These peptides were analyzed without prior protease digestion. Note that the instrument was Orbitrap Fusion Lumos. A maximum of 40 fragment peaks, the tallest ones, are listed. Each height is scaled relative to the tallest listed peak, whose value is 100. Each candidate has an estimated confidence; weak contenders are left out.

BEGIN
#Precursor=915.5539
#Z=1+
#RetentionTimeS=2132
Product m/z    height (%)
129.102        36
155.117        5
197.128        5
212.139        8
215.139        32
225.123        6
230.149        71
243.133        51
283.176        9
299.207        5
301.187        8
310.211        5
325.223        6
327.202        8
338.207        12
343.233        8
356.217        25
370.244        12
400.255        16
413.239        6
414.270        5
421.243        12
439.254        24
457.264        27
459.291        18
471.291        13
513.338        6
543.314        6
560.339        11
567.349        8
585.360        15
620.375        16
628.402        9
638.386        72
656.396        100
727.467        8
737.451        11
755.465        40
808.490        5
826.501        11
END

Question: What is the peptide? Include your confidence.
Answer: ELITKAVAA 0.99

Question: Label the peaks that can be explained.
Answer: 212.139 is internal TK-H2O, 215.139 is a2, 230.149 is internal TK, 243.133 is b2, 283.176 is internal TKA-H2O, 299.207 is internal KAV, 301.187 is internal TKA, 325.223 is internal ITK-H2O, 343.233 is internal ITK, 356.217 is b3, 370.244 is internal KAVA, 400.255 is internal TKAV, 414.270 is internal ITKA, 439.254 is b4-H2O, 457.264 is b4, 459.291 is y5, 543.314 is y6-NH3, 560.339 is y6, 567.349 is b5-H2O, 585.360 is b5, 628.402 is a6, 638.386 is b6-H2O, 656.396 is b6, 727.467 is a7, 737.451 is b7-H2O, 755.465 is b7, 808.490 is b8-H2O, 826.501 is b8

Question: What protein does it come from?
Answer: Histone H1.4 (H1-4, P10412), residues 42 to 50 (shared; other genes: 3).

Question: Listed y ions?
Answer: y5 and y6.

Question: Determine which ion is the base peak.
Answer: The ion b6 gives the peak at m/z 656.396; it corresponds to the first 6 residues (ELITKA), charge 1+.

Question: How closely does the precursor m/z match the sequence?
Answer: Compared with the calculated m/z (915.5510), the error amounts to +3.2 ppm.